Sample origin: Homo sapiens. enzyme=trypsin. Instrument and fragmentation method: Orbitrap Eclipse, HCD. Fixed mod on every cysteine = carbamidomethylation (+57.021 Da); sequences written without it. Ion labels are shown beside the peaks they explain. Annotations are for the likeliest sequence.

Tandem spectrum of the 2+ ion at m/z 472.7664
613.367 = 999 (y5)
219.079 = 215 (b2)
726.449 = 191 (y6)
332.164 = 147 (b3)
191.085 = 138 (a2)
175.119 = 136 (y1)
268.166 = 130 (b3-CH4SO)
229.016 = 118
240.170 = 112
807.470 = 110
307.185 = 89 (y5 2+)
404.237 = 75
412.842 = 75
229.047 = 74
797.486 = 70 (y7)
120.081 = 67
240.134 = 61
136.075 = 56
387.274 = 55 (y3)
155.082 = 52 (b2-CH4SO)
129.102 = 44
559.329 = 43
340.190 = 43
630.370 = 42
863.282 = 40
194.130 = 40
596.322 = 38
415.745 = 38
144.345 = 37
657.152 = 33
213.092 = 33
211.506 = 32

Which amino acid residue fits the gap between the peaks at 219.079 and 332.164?
The match is leucine or isoleucine (L/I): gap 113.085, residue mass 113.084.

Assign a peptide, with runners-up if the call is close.
M[Oxidation]ALPELVR
Probability correct: 0.99
Not ruled out: none in contention

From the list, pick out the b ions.
b2 and b3.